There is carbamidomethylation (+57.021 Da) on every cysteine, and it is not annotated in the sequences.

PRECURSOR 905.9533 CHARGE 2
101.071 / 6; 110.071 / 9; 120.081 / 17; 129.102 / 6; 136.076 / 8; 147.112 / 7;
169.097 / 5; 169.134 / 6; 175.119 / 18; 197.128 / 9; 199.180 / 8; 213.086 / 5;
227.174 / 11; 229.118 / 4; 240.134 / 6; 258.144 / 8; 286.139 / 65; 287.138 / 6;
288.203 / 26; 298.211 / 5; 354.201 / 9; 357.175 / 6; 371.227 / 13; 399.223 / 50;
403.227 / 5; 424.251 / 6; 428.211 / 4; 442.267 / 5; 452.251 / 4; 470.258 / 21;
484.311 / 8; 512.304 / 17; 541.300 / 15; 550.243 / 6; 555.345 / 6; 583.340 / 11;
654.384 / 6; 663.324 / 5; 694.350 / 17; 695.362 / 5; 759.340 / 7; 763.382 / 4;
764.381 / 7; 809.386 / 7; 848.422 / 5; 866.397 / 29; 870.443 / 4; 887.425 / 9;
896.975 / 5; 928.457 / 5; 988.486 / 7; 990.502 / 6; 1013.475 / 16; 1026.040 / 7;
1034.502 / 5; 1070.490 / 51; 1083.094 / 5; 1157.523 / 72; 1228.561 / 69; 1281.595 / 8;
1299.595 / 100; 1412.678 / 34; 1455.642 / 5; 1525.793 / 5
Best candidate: GDILIAASGFGDQYDLR [99%]
Modifications: none
Precursor error: +1.3 ppm
Intensity explained: 75%
Cleavages seen: 13 of 16
Species: Rhizobium johnstonii
Stretches of unproven order: G1-I3, Q13-Y14
Explained peaks:
  1299.595 y12+
  1157.523 y10+
  1228.561 y11+
  286.139 b3+
  1070.490 y9+
  399.223 b4+
  1412.678 y13+
  866.397 y7+
  288.203 y2+
  175.119 y1+
  120.081 imm. F
  694.350 y5+
  512.304 b5+
  1013.475 y8+
  371.227 a4+
  583.340 b6+
  227.174 internal-IL
  199.180 internal-IL-CO
  136.076 imm. Y
  258.144 a3+
  484.311 a5+
  1281.595 y12-H2O+
  809.386 y6+
  654.384 b7+
  101.071 imm. Q
  298.211 internal-LIA
  403.227 y3+
  763.382 y14++
  229.118 internal-DI

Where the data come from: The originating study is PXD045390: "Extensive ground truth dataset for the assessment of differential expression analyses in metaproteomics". Enzyme: trypsin. Precursors were fragmented using HCD; instrument: Orbitrap Exploris 480.